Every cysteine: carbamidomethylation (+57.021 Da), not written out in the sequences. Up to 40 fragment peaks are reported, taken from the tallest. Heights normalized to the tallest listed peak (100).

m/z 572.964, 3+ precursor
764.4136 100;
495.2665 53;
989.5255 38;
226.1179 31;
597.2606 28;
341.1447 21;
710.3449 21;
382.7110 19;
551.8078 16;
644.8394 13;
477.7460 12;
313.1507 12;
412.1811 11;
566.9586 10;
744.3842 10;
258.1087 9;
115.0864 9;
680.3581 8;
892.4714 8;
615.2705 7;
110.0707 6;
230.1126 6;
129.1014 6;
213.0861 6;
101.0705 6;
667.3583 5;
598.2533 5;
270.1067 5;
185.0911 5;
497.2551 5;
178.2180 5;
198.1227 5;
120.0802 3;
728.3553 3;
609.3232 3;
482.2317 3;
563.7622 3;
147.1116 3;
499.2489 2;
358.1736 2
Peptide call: QTGAAADIPQPAVRHQG [0.99]
Modifications: none | Molecular formula: C72H117N25O24 | Explained intensity: 84% | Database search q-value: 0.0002 | Termini: one end was not made by the enzyme
Identified fragments:
764.4136 100 y7+;
495.2665 53 y9++;
989.5255 38 y9+;
226.1179 31 internal PQ;
597.2606 28 b7-H2O+;
341.1447 21 ?;
710.3449 21 b8-H2O+;
382.7110 19 y7++;
551.8078 16 y10++;
644.8394 13 y12++;
477.7460 12 ?;
313.1507 12 ?;
412.1811 11 b5-NH3+;
566.9586 10 p-H2O+++;
744.3842 10 y15++;
258.1087 9 internal AAD;
115.0864 9 ?;
680.3581 8 y13++;
892.4714 8 y8+;
615.2705 7 b7+;
110.0707 6 H immonium;
230.1126 6 b2+;
129.1014 6 ?;
213.0861 6 b2-NH3+;
101.0705 6 a1+;
667.3583 5 y6+;
598.2533 5 ?;
270.1067 5 b3-NH3+;
185.0911 5 ?;
497.2551 5 y4+;
178.2180 5 ?;
198.1227 5 internal PQ-CO;
120.0802 3 ?;
728.3553 3 b8+;
609.3232 3 y11++;
482.2317 3 b6-H2O+;
563.7622 3 ?;
147.1116 3 ?;
499.2489 2 ?;
358.1736 2 b4+

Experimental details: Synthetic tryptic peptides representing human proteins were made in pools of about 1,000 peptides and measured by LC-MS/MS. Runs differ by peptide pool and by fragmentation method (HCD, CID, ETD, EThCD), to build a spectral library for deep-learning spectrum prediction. The sample: run type: standard; material: synthetic tryptic peptide pool. Instrument: Orbitrap Fusion ETD (fragmentation by HCD). Origin: chemical peptide synthesis.